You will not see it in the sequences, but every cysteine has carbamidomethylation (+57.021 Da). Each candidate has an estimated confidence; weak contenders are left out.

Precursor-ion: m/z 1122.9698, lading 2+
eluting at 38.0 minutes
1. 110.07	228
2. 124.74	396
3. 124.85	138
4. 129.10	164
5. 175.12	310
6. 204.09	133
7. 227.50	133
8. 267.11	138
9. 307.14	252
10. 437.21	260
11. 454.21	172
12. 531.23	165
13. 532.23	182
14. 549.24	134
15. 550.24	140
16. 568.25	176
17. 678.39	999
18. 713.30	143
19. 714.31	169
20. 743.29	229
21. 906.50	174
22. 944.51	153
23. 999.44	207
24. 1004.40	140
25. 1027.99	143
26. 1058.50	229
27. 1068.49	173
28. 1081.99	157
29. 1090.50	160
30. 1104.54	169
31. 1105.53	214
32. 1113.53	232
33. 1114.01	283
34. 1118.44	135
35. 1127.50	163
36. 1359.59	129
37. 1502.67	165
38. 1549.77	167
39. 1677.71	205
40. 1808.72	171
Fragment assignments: 110.07 = imm H, 307.14 = y2, 437.21 = b4, 454.21 = y3, 550.24 = b5-H2O, 568.25 = b5, 743.29 = y5, 999.44 = b9, 1004.40 = y7, 1118.44 = y8, 1127.50 = b10, 1359.59 = y10, 1502.67 = b13, 1677.71 = y13, 1808.72 = y14
Ranked matches:
1. AVEHMCSALQNNFCEFCK	0.99
Theoretical neutral mass: 2243.9221 Da
Share of listed intensity explained: 34%
Bond coverage: 9 of 17
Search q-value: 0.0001

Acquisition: Origin (species): Bos taurus. Conditions of this sample: strain: Holstein; material: rumen epithelium. Proteins were subjected to digestion with trypsin. Spectra were acquired by HCD fragmentation; the instrument was Q Exactive HF.